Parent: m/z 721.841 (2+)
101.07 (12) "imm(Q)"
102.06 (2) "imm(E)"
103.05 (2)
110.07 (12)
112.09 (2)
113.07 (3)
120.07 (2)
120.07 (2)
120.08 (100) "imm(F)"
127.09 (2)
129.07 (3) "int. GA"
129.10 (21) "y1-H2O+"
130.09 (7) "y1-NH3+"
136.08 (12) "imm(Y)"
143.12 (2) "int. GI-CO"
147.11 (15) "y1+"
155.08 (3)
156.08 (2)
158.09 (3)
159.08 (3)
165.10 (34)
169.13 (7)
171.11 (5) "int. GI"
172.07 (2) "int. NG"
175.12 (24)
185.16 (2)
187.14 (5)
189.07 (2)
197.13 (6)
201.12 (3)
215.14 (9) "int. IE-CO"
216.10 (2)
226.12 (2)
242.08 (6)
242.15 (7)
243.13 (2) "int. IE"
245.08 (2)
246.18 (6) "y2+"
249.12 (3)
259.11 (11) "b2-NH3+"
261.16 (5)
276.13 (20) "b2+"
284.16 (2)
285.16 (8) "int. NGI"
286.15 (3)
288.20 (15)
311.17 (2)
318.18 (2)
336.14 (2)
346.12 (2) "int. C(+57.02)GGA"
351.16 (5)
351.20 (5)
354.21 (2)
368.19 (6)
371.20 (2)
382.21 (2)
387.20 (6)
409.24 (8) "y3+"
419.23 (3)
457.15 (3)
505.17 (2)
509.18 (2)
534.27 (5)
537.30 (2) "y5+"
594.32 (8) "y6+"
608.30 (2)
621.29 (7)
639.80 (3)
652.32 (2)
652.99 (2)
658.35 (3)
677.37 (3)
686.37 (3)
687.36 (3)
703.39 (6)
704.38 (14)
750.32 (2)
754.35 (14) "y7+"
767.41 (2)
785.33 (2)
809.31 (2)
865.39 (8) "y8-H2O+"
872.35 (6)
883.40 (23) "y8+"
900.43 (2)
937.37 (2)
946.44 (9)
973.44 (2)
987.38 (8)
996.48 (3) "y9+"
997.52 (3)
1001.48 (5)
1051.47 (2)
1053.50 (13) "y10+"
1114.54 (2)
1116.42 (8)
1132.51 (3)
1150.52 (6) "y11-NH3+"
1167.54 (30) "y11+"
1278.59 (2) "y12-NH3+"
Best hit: FQNGIEC(+57.02)GGAYVK (confidence 0.99)
Elemental formula: C63H95N17O20S; Matched intensity: 52%; Bond coverage: 10 of 12

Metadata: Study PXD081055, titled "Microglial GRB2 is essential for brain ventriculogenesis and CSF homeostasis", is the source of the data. The sample material stems from Mus musculus. Protein digestion was performed with trypsin. Instrument = Q Exactive Plus; fragmentation = HCD.